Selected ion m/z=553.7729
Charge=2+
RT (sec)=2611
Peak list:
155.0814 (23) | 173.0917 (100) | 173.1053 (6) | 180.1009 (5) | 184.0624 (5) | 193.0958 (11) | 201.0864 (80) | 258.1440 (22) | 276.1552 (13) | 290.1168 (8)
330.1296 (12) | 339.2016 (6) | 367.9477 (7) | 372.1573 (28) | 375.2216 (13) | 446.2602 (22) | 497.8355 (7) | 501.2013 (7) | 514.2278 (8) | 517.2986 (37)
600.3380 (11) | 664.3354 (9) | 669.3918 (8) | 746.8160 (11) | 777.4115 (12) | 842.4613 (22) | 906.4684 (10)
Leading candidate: AEELM[+15.9949]AAVEK
Probability correct: 99%
Formula: C46H79N11O18S
Precursor mass error: -1.2 ppm
Matched intensity: 74%
Bond coverage: 7 of 9
Neutral mass: 1105.531 Da
Order not shown by the fragments: A1-E2, E9-K10
Ion assignments:
173.0917 → a2
201.0864 → b2
258.1440 → y2-H2O
276.1552 → y2
290.1168 → M[+15.9949]AA internal
330.1296 → b3
375.2216 → y3
446.2602 → y4
517.2986 → y5
600.3380 → y6-CH4SO
664.3354 → y6
777.4115 → y7
842.4613 → y8-CH4SO
906.4684 → y8

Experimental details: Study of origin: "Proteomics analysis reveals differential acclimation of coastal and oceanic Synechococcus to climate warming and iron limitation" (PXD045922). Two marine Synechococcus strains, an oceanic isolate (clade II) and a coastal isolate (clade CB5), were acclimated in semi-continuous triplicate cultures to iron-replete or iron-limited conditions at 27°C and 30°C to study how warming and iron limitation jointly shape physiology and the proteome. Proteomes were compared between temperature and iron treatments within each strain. Proteins were proteolysed with trypsin. Acquisition instrument: Q Exactive.